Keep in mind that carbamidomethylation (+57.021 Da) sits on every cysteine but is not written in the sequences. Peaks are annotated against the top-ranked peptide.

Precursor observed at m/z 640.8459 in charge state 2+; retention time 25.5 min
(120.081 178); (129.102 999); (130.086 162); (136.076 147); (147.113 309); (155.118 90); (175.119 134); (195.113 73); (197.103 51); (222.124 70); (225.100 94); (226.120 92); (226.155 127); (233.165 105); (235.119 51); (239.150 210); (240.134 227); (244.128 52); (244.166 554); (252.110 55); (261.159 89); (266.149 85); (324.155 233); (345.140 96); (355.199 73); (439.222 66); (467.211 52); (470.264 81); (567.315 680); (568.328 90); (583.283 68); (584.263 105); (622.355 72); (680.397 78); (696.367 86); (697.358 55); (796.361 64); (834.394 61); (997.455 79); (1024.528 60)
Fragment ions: y1 +K = 147.113, y2 +P = 244.166, y4 +PE = 470.264, y5 +P = 567.315, y6 +I = 680.397, y9 +TQD = 1024.528, y1-H2O = 129.102, y1-NH3 = 130.086, y2-H2O = 226.155, y3-H2O = 355.199, b2-H2O = 239.150, b2-NH3 = 240.134, b5-H2O = 583.283, b5-NH3 = 584.263, b6-H2O = 696.367, b6-NH3 = 697.358, PP internal = 195.113, PPE internal = 324.155, TQD internal = 345.140
Ranked matches:
  QKTQDIPPEPK (firm, 99%)
Mods: none
Elemental formula: C56H93N15O19
Error: +0.0 ppm
Share of listed intensity explained: 71%
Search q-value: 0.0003
Source protein: Treponemal membrane protein, putative (TDE_2432, Q73JI6)
Residues: 26-36
Species: Treponema denticola
Precursor neutral mass: 1279.677 Da

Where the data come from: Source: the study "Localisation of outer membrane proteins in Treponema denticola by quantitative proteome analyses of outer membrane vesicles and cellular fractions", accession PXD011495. The sample comes from Treponema denticola ATCC 35405. The sample: strain: ATCC 35405. Digestion of the proteins employed trypsin. The instrument was Q Exactive, and the fragmentation method was HCD.